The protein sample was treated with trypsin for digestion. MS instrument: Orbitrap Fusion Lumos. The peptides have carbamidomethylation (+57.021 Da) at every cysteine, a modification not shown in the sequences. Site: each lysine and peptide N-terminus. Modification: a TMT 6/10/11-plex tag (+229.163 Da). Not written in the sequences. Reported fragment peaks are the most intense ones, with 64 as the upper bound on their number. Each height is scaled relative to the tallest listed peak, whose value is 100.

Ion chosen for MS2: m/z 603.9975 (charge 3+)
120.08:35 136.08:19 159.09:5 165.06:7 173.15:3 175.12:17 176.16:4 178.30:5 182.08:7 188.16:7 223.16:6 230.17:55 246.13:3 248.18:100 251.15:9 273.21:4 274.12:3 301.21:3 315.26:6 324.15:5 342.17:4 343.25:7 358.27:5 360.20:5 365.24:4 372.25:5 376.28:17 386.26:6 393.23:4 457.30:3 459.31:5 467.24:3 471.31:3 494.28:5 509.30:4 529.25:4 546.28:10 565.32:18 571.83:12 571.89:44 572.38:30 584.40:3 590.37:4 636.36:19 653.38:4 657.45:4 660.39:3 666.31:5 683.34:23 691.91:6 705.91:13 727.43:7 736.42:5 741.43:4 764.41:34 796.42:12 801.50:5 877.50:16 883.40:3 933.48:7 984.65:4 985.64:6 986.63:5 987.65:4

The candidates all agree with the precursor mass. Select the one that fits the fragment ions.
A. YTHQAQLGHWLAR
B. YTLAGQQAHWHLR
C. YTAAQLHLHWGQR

It is C, YTAAQLHLHWGQR. b and y ions matched to peaks: 3 for A, 3 for B and 14 for C.

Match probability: 99%
Ions assigned: 175.12: y1; 360.20: y3; 546.28: y4; 683.34: y5; 342.17: y5++; 796.42: y6; 933.48: y7; 467.24: y7++; 393.23: b1; 494.28: b2; 565.32: b3; 636.36: b4; 764.41: b5; 877.50: b6; 529.25: y4-NH3; 666.31: y5-NH3; 365.24: a1; 736.42: a5; 136.08: imm. Y; 159.09: imm. W; 230.17: intact tag